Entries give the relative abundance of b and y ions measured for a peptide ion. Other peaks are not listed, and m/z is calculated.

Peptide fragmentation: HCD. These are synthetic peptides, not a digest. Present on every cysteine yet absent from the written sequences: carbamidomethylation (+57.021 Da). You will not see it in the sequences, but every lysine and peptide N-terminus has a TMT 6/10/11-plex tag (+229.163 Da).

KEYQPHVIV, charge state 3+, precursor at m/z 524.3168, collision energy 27
231.17	19	y2
330.24	2	y3
504.30	29	b4^2+
552.83	6	b5^2+
564.35	2	y5
621.36	100	b6^2+
670.89	33	b7^2+

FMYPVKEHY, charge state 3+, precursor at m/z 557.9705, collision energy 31
182.08	3	y1
319.14	14	y2
377.24	5	b1
403.22	2	y4^2+
448.18	4	y3
501.28	7	y6^2+
508.28	22	b2
612.86	39	b6^2+
648.34	1	y8^2+
671.34	37	b3
677.39	100	b7^2+
745.92	6	b8^2+
805.44	10	y4
867.46	3	b5
904.51	3	y5
1001.56	6	y6

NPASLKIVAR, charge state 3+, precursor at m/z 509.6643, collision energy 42
175.12	73	y1
246.16	9	y2
344.21	96	b1
345.22	17	y3
408.29	4	y5^2+
441.27	5	b2
458.31	10	y4
464.83	3	y6^2+
508.34	9	y7^2+
512.30	9	b3
535.34	70	b6^2+
543.86	5	y8^2+
591.88	33	b7^2+
592.39	100	y9^2+
599.34	13	b4
641.42	14	b8^2+
676.94	13	b9^2+
712.42	5	b5
815.57	2	y5
928.65	2	y6
1015.68	5	y7
1069.68	1	b6
1086.72	2	y8
1183.77	5	y9

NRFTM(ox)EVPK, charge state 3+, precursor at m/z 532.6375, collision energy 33
237.17	26	y2^2+
250.66	5	b2^2+
324.19	2	b3^2+
374.72	3	b4^2+
376.28	10	y1
448.24	4	b5^2+
473.33	100	y2
512.76	31	b6^2+
548.80	6	y7^2+
562.29	23	b7^2+
572.40	10	y3
701.44	2	y4
1024.51	1	b6
1123.58	2	b7

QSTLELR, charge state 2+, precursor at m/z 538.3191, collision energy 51
175.12	100	y1
288.20	65	y2
358.23	37	b1
445.26	34	b2
530.33	3	y4
546.31	46	b3
659.39	13	b4
718.41	3	y6
788.44	5	b5

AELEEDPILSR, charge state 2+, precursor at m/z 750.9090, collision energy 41
175.12	19	y1
262.15	5	y2
301.21	12	b1
375.24	4	y3
430.25	24	b2
488.32	1	y4
543.33	13	b3
585.37	100	y5
672.38	16	b4
700.40	2	y6
801.42	9	b5
829.44	1	y7
916.45	39	b6
958.48	1	y8
1013.50	3	b7
1071.57	2	y9
1126.58	2	b8
1200.61	1	y10

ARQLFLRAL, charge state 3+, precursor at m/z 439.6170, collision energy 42
132.10	29	y1
203.14	13	y2
229.16	52	b2^2+
293.19	32	b3^2+
301.21	45	b1
349.73	54	b4^2+
359.24	51	y3
423.26	80	b5^2+
457.31	59	b2
472.32	64	y4
479.81	34	b6^2+
508.82	2	y8^2+
585.37	4	b3
619.39	100	y5
698.45	7	b4
732.48	28	y6
845.52	13	b5
860.54	15	y7
958.60	4	b6

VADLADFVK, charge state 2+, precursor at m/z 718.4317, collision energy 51
329.24	41	b1
376.28	27	y1
400.28	19	b2
475.34	7	y2
515.30	100	b3
622.41	8	y3
628.39	12	b4
699.42	5	b5
737.44	2	y4
808.48	1	y5
814.45	24	b6

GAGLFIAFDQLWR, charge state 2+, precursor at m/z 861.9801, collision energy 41
175.12	62	y1
361.20	15	y2
474.28	4	y3
602.34	100	y4
675.40	79	b5
717.37	6	y5
788.49	40	b6
859.52	30	b7
935.47	9	y7
1048.56	6	y8
1121.62	20	b9
1249.68	5	b10

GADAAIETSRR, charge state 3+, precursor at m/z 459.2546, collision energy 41
166.11	2	y2^2+
175.12	59	y1
209.63	3	y3^2+
260.15	25	y4^2+
287.19	3	b1
324.67	8	y5^2+
331.22	2	y2
358.23	7	b2
381.22	9	y6^2+
416.74	7	y7^2+
418.25	6	y3
452.25	49	y8^2+
473.26	82	b3
509.77	4	y9^2+
519.30	13	y4
544.29	80	b4
545.29	20	y10^2+
601.32	14	b10^2+
615.33	100	b5
648.34	13	y5
728.41	11	b6
761.43	4	y6
832.46	1	y7
857.46	5	b7
958.50	1	b8

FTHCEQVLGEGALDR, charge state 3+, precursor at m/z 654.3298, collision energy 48
175.12	81	y1
290.15	8	y2
308.18	29	b3^2+
377.24	66	b1
388.19	24	b4^2+
403.23	5	y3
452.71	16	b5^2+
474.27	2	y4
478.29	100	b2
516.74	6	b6^2+
531.29	21	y5
615.35	50	b3
660.33	3	y6
717.35	17	y7
775.38	3	b4
830.44	11	y8
904.42	4	b5
929.51	2	y9
1057.56	1	y10

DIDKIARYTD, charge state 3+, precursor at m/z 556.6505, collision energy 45
134.04	7	y1
235.09	23	y2
345.20	63	b1
458.28	17	b2
465.79	100	b4^2+
522.33	51	b5^2+
548.32	35	y7^2+
554.26	7	y4
557.85	39	b6^2+
573.31	82	b3
625.29	14	y5
662.38	20	y9^2+
738.38	10	y6

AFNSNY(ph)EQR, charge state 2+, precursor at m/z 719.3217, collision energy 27
175.12	44	y1
301.21	47	b1
303.18	100	y2
432.22	4	y3
448.28	27	b2
562.32	23	b3
649.35	8	b4
763.39	10	b5
789.29	5	y5
990.37	15	y7
1006.42	10	b6
1135.47	46	b7
1137.44	18	y8
1263.52	16	b8

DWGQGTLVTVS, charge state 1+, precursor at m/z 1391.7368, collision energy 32
345.20	25	b1
531.28	21	b2
588.30	21	b3
716.36	40	b4
773.38	28	b5
874.43	77	b6
987.51	100	b7
1047.55	1	y10
1086.58	97	b8
1187.63	49	b9
1286.69	20	b10